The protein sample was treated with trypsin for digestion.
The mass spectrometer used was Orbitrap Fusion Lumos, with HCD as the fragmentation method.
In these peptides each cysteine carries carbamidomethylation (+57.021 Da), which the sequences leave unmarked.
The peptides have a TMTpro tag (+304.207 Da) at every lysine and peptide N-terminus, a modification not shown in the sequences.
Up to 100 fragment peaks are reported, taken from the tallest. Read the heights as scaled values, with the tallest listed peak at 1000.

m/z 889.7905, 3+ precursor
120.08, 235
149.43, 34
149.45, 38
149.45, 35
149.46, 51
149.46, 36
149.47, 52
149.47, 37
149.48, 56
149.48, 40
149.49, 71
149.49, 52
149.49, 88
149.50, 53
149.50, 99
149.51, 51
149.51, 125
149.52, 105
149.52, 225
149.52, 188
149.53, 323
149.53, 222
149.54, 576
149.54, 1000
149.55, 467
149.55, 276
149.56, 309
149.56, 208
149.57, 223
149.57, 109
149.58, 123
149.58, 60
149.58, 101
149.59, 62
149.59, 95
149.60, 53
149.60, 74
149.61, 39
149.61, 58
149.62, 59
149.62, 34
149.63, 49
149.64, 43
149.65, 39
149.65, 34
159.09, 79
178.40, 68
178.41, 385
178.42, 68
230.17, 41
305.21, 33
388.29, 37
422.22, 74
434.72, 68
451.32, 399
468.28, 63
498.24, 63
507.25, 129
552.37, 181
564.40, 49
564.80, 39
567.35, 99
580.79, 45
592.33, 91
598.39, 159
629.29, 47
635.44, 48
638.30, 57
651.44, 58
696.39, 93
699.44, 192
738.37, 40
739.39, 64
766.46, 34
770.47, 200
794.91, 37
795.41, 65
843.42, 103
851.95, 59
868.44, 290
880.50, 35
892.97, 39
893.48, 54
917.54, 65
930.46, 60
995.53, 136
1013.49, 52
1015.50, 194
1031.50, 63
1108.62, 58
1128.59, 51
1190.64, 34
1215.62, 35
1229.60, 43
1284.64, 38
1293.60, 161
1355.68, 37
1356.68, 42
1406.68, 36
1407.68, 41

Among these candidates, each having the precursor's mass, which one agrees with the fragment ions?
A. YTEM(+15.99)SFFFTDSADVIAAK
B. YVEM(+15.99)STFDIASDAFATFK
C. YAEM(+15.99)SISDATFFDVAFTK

B = YVEM(+15.99)STFDIASDAFATFK. The b and y ion matches total 2 for A, 14 for B and 6 for C.

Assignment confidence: almost certain, 99%
Labelled peaks: imm. F 120.08, cleaved tag 305.21, y1 451.32, b1 468.28, b2 567.35, y2 598.39, b3 696.39, y3 699.44, y4 770.47, b4 843.42, y5 917.54, b5 930.46, b6-H2O 1013.49, b6 1031.50, y8 1190.64, b8-CH4SO 1229.60, b8 1293.60, b9 1406.68, b9 isotope 1407.68